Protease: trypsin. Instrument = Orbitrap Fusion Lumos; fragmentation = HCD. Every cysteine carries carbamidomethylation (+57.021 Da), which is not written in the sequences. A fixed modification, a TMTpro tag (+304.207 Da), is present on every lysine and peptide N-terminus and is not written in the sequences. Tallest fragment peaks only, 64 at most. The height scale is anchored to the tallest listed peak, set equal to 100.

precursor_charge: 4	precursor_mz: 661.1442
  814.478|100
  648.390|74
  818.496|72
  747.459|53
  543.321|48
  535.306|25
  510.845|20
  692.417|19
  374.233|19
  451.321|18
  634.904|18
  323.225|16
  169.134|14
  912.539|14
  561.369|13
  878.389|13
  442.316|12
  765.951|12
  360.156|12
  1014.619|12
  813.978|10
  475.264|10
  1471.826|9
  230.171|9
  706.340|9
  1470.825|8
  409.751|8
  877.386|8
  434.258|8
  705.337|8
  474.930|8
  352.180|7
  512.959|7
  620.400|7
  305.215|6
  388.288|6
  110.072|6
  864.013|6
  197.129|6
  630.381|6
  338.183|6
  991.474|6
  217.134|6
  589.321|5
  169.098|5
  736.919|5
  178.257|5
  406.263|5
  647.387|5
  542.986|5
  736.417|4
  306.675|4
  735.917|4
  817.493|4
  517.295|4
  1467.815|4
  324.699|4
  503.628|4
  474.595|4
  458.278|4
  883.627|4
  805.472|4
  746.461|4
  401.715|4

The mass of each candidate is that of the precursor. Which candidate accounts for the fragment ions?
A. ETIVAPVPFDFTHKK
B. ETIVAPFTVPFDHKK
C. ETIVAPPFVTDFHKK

Answer: A

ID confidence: near certain
Peak labels: 110.072 immonium H; 169.098 int AP; 169.134 int PV-CO; 197.129 int PV; 305.215 cleaved tag; 360.156 int PFD; 406.263 a1; 434.258 b1; 442.316 y2++; 451.321 y1; 510.845 y3++; 517.295 b2-H2O; 535.306 b2; 543.321 y8+++; 561.369 y4++; 620.400 a3; 630.381 b3-H2O; 634.904 y5++; 648.390 b3; 692.417 y6++; 747.459 b4; 765.951 y7++; 805.472 y8-H2O++; 814.478 y8++; 818.496 b5; 864.013 y9++; 883.627 y2; 912.539 y10++; 1014.619 b7